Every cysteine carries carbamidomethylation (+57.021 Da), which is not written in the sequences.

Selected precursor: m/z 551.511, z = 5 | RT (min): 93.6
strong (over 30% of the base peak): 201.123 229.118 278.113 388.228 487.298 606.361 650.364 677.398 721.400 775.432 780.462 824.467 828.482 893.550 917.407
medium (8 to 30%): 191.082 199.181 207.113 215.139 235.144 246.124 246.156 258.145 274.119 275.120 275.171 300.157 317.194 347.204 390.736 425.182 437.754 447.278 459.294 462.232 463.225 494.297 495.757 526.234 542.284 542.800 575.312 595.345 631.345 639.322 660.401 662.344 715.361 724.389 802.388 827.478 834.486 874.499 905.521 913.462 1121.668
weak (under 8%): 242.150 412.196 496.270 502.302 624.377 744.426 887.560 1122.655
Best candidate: GVLKPGVELVEPTSGNTGIALAYVAAAR (confidence 90%)
Matched intensity: 31%; Bonds covered: 11 of 27; Protein's organism: Escherichia coli; Precursor neutral mass: 2752.519 Da; Order not shown by the fragments: G1-E8, V10-E11, P12-I19, A27-R28
Peaks accounted for: 242.150 int GIA, 246.156 y2, 317.194 y3, 388.228 y4, 390.736 b8 2+, 447.278 b9 2+, 487.298 y5, 595.345 int PGVELV, 650.364 y6, 721.400 y7, 780.462 b8, 834.486 y8, 893.550 b9, 905.521 y9, 1121.668 b11
Another precursor seems to contribute: LLDDGKEHFFINISLDTAR/4 at m/z 551.79, with 347.204 y3, 462.232 y4, 575.312 y5, 662.344 y6, 775.432 y7

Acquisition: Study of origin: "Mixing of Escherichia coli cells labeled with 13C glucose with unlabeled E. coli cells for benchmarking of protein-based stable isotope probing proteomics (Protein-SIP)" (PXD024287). Sampled organism(s): Escherichia coli. SDT lysis at 95 °C, FASP tryptic digestion; 400 ng peptides on a C18 precolumn and 50 cm PepMap C18 EASY-Spray column, 140 min gradient, Q Exactive Plus, MS1 resolution 70,000. The sample: strain: K-12; material: cell pellet; medium: M9 minimal medium with glucose. The digestion used trypsin. The peptide ions were fragmented by HCD; the mass spectrometer was Q Exactive Plus.